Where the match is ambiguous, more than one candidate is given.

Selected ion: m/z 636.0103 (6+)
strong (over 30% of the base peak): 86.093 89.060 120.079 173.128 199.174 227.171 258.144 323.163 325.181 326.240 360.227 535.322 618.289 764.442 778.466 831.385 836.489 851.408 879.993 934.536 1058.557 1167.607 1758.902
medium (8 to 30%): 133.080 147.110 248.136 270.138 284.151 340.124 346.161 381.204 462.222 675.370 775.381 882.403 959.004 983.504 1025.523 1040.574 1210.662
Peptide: LIVFLNENNVPVQLTSISAPEH[+57.0215]KFEGLTQIFQK (prob. 25%); alternatively LIVFLNENNVPVQLTSISAPEHK[+57.0215]FEGLTQIFQK (prob. 10%); alternatively LIVFLNENNVPVQLTSISAPE[+57.0215]HKFEGLTQIFQK (prob. 5%)
The fragments leave the site open.
Ion assignments, taking the likeliest candidate: 86.093 is a1 | 120.079 is imm. F | 147.110 is y1 | 199.174 is a2 | 227.171 is b2 | 258.144 is y2-NH3 | 325.181 is PVQ internal | 326.240 is b3 | 360.227 is IVF internal | 535.322 is y4 | 764.442 is y6 | 879.993 is y14^2+ | 934.536 is y8 | 959.004 is y16^2+ | 1040.574 is b9-NH3 | 1210.662 is y10 | 1758.902 is y14

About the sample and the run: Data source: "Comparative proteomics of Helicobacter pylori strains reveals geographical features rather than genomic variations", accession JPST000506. Cleavage enzyme: trypsin.